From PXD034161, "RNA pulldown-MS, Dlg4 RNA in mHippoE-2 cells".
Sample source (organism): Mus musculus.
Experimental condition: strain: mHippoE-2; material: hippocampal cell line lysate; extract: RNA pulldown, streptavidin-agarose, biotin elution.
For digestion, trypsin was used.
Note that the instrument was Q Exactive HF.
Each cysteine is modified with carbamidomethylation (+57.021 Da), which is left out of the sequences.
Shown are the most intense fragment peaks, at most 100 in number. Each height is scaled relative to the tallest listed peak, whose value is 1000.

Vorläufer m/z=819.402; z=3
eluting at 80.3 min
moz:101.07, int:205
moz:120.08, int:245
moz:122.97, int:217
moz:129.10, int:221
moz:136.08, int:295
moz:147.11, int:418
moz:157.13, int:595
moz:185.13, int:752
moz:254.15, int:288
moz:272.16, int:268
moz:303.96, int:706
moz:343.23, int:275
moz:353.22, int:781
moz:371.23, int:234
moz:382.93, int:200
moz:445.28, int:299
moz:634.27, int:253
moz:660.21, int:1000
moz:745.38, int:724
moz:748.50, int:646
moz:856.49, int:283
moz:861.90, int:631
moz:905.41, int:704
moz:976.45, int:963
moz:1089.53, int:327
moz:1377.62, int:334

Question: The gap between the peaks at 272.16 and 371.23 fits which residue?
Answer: For a gap of 99.07, the match is valine (V), with residue mass 99.07.

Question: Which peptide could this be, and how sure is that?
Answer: {"ALSVVYTPTFCQLACGQDGQLK": "almost certain, 99%"}

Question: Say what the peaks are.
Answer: y1+ at 147.11; y4+ at 445.28; y7+ at 745.38; y8+ at 905.41; y9+ at 976.45; y10+ at 1089.53; y12+ at 1377.62; y15++ at 861.90; b2+ at 185.13; b3+ at 272.16; b4+ at 371.23; y1-H2O+ at 129.10; b3-H2O+ at 254.15; b4-H2O+ at 353.22; a2+ at 157.13; a4+ at 343.23; imm. Q at 101.07; imm. F at 120.08; imm. Y at 136.08

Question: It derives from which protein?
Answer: Ribonucleoprotein PTB-binding 1 (Raver1, Q9CW46), residues 241 to 262.

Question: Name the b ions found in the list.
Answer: b2, b3 and b4.